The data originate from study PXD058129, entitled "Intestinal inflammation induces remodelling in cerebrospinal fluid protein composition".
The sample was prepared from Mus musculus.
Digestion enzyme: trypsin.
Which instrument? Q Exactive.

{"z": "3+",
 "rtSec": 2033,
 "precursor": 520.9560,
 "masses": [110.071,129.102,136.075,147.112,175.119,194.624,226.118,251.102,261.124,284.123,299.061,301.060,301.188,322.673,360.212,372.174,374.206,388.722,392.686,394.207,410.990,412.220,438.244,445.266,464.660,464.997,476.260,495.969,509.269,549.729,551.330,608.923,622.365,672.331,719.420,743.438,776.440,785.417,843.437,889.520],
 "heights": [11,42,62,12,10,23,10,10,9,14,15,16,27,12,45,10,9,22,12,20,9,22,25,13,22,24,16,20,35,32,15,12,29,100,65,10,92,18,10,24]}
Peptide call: KPADPYLGPALHGPK, 0.99
Molecular formula: C73H113N19O19 | Theoretical neutral mass: 1559.8460 Da | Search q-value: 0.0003 | Protein match: Proline-rich transmembrane protein 3 (Prrt3, Q6PE13) | Species: Mus musculus | Observed mass: 1559.846 Da
Labelled peaks: imm(H) = 110.071, y1-18 = 129.102, imm(Y) = 136.075, y1 = 147.112, int(GPA) = 226.118, int(PY) = 261.124, int(PAD) = 284.123, y3 = 301.188, y7^2 = 360.212, int(PYL) = 374.206, y8^2 = 388.722, b4-18 = 394.207, b4 = 412.220, y4 = 438.244, y9^2 = 445.266, int(PALHG) = 476.260, b5 = 509.269, y5 = 551.330, y6 = 622.365, b6 = 672.331, y7 = 719.420, y8 = 776.440, b7 = 785.417, y9 = 889.520